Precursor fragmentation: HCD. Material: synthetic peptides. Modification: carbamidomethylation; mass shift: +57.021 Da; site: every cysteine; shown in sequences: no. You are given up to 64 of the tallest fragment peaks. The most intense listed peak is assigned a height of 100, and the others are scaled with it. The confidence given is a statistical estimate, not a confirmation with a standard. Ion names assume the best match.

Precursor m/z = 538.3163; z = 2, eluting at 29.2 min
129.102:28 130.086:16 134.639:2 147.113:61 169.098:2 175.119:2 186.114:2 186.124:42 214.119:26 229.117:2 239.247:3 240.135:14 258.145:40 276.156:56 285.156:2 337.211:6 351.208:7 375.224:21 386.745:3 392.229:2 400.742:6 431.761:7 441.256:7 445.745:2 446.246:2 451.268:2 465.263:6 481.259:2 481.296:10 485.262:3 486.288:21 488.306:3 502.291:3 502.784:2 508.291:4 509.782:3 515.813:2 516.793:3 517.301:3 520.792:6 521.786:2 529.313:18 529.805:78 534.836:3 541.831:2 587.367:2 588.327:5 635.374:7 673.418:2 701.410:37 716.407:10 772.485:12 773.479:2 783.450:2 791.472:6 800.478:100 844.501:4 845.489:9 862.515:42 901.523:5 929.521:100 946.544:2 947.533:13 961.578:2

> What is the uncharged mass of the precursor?
Take the m/z, subtract 1.00728, multiply what remains by 2, and you get 1074.618 Da.

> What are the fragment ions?
147.113 -> y1 +K; 276.156 -> y2 +E; 375.224 -> y3 +V; 488.306 -> y4 +L; 635.374 -> y5 +F; 791.472 -> y6 +R; 862.515 -> y7 +A; 431.761 -> y7^2+; 961.578 -> y8 +V; 481.296 -> y8^2+; 214.119 -> b2 +NV; 285.156 -> b3 +A; 441.256 -> b4 +R; 588.327 -> b5 +F; 701.410 -> b6 +L; 351.208 -> b6^2+; 800.478 -> b7 +V; 400.742 -> b7^2+; 929.521 -> b8 +E; 465.263 -> b8^2+; 129.102 -> y1-18; 130.086 -> y1-17; 258.145 -> y2-18; 844.501 -> y7-18; 845.489 -> y7-17; 783.450 -> b7-17; 392.229 -> b7-17^2+; 186.124 -> a2; 673.418 -> a6; 772.485 -> a7; 901.523 -> a8; 529.313 -> prec-18^2+; 529.805 -> prec-17^2+; 229.117 -> internal VE

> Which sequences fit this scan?
#1 NVARFLVEK 0.99

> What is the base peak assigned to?
Ion: b8. m/z: 929.521. Corresponds to the first 8 residues (NVARFLVE), charge 1+.